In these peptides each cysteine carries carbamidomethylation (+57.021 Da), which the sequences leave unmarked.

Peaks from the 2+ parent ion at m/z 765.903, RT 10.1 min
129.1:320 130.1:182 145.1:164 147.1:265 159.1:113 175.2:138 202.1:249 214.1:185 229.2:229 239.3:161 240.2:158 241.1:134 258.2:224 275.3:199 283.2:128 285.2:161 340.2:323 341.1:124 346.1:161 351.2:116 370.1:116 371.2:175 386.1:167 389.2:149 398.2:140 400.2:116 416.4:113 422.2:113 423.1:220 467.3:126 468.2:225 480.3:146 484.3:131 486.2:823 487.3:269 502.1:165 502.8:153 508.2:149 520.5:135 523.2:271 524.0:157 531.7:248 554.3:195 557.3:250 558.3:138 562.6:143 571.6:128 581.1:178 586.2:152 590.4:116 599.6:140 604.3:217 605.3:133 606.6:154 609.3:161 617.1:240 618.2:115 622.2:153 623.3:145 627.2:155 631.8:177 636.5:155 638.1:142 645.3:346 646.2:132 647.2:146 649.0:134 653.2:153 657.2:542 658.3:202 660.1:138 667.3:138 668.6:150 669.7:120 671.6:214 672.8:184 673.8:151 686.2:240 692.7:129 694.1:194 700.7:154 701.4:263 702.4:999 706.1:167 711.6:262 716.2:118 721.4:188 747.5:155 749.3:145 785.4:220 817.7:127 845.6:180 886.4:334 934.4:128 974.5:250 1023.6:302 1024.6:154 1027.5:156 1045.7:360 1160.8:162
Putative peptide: LKEHHTVEAPGGQK - 0.99
Intensity explained: 29%
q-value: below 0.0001
Source protein: Calmodulin-regulated spectrin-associated protein 2 (CAMSAP2, Q08AD1)
Position in protein: 202-215
Protein's organism: Homo sapiens
Observed mass: 1529.791 Da
Identified fragments:
mz,ion
486.2,y5
1045.7,b9
645.3,b5
886.4,y9
129.1,y1-H2O
1023.6,y10
487.3,y5 13C
147.1,y1
557.3,y6
974.5,b8
468.2,y5-H2O
258.2,y2-NH3
785.4,y8
275.3,y2
214.1,a2
371.2,b3
1027.5,b9-H2O
627.2,b5-H2O
1024.6,y10 13C
508.2,b4
389.2,y4
646.2,b5 13C

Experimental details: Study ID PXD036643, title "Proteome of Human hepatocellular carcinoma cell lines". Sample: Homo sapiens. Proteomic profiling of nine commonly used hepatocellular carcinoma cell lines, with each cell line's digest fractionated by high-pH reversed-phase chromatography into six fractions and analysed by data-dependent LC-MS/MS. The aim is a proteome overview of the cell lines and a spectral library for DIA quantification. The runs here are the six fractions of one replicate of the HCCLM3 cell line. Experimental condition: run type: fraction series; strain: HCCLM3; material: cultured cells; health: hepatocellular carcinoma; medium: DMEM with 10% fetal bovine serum; extract: whole-cell lysate tryptic peptides, high-pH reversed-phase fractionated; fraction: 2. Proteins were subjected to digestion with trypsin. Mass spectrometer: Q Exactive HF. Fragmentation method: HCD. Fragment tolerance: 0.5 m/z.